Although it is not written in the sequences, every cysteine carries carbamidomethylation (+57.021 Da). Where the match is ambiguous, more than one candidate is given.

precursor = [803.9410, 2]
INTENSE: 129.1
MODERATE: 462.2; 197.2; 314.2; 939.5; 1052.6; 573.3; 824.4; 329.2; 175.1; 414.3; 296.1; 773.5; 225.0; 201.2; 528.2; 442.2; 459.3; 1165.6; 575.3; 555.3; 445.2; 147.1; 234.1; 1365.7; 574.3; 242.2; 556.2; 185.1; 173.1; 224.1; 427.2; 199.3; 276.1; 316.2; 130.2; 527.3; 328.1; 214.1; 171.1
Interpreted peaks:
  129.1 y1-18
  147.1 y1
  214.1 a2
  224.1 b2-18
  225.0 b2-17
  234.1 y2
  242.2 b2
  329.2 b3
  414.3 a4
  442.2 b4
  445.2 y4-17
  462.2 y4
  555.3 b5
  573.3 y5-17
  824.4 y7
  939.5 y8
  1052.6 y9
  1165.6 y10
  1365.7 y12
Best match: KLSLLIDSFQNNSK
Probability correct: 0.99
Formula: C71H119N19O23 | Precursor mass error: -3.2 ppm | Matched intensity: 54% | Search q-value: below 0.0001 | Protein: Lipid droplet assembly factor 1 (LDAF1, Q96B96) | Position in protein: 19-32 | Organism: Homo sapiens | Neutral mass: 1605.867 Da | Order not fixed by the main ion series: K1-L2, S8-Q10

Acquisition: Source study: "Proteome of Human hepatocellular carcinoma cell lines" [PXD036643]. Sample organism: Homo sapiens. Experimental condition: run type: fraction series; strain: HCCLM3; material: cultured cells; health: hepatocellular carcinoma; medium: DMEM with 10% fetal bovine serum; extract: whole-cell lysate tryptic peptides, high-pH reversed-phase fractionated; fraction: 1. Protein digestion was performed with trypsin. Acquisition details: instrument Q Exactive HF, fragmentation HCD. Fragment m/z values are accurate only to about 0.5.